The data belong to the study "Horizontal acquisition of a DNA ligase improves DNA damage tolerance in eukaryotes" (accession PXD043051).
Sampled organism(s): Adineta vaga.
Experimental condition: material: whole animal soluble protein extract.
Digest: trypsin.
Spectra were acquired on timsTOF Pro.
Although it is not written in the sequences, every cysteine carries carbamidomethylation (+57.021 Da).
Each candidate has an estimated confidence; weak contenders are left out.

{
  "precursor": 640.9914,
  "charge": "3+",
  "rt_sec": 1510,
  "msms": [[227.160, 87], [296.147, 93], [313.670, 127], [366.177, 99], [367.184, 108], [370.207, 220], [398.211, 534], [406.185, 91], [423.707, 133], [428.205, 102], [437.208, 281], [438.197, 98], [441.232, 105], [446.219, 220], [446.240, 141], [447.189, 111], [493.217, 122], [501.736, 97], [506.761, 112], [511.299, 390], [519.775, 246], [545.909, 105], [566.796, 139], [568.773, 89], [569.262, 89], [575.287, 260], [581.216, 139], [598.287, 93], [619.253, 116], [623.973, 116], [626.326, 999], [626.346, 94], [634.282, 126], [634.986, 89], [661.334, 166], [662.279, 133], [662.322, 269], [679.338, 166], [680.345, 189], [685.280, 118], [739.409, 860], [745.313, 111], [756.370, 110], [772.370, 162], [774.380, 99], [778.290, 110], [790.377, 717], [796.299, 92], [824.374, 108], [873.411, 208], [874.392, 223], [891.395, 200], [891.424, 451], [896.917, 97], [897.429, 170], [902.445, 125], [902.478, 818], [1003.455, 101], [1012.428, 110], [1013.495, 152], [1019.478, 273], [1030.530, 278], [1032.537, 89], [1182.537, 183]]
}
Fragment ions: y5(2+) 313.670, int N[+0.9840]IH 366.177, y6(2+) 370.207, y3 398.211, b8-H2O(2+) 437.208, b8(2+) 446.219, b4 446.240, int PGYE 447.189, b9-NH3(2+) 501.736, y4 511.299, b5 575.287, y15(3+) 598.287, y5 626.326, parent-H2O(3+) 634.986, int PGYESQ 662.279, b6 662.322, y6 739.409, b7-H2O 772.370, b7 790.377, b8-H2O 873.411, b8-NH3 874.392, b8 891.424, y15(2+) 896.917, y7 902.478, y8-NH3 1013.495, b9 1019.478, y8 1030.530, b10 1182.537
Match: KPGYESQTQYIN[+0.9840]IHNK
ID confidence: secure
PTMs: deamidation on N12; Theoretical neutral mass: 1919.9377 Da; Intensity explained: 66%; Backbone bonds with an ion: 11 of 15; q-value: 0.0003; Measured neutral mass: 1919.952 Da